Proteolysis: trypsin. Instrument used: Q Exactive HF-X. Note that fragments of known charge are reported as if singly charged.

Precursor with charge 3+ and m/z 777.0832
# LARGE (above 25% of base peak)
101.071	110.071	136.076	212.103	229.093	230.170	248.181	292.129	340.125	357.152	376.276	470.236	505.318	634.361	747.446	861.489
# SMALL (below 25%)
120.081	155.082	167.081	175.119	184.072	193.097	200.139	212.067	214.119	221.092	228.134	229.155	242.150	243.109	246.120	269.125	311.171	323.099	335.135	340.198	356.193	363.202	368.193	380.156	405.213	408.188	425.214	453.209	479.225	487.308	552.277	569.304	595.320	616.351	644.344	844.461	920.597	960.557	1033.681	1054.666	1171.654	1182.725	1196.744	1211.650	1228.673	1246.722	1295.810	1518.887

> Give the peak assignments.
101.07,immonium Q
136.08,immonium Y
155.08,GP internal
193.10,GY-CO internal
200.14,NL-CO internal
212.07,b2-NH3
212.10,PN internal
214.12,NV internal
221.09,GY internal
228.13,NL internal
229.09,b2
230.17,intact tag
242.15,QL internal
243.11,NQ internal
269.13,GPN internal
292.13,AGY internal
311.17,PNV internal
340.13,b3-NH3
356.19,NQL internal
357.15,b3
368.19,GPNV internal
376.28,y1
405.21,YLQ internal
425.21,PNVN internal
453.21,b4-NH3
470.24,b4
487.31,y2-H2O
505.32,y2
552.28,b5-NH3
569.30,b5
616.35,y3-H2O
634.36,y3
747.45,y4
844.46,y5-NH3
861.49,y5
960.56,y6
1171.65,y8
1211.65,y9-NH3
1228.67,y9

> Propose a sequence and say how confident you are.
1) NNQLVAGYLQGPNVNLEEK[TMT6plex] 99%

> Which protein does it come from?
Interleukin-1 receptor antagonist protein (IL1RN, P18510), residues 52 to 70.

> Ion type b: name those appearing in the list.
b2, b3, b4 and b5.

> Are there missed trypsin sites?
It has none.

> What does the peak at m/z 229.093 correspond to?
The ion b2 gives the peak at m/z 229.093; it corresponds to the first 2 residues (NN), charge 1+.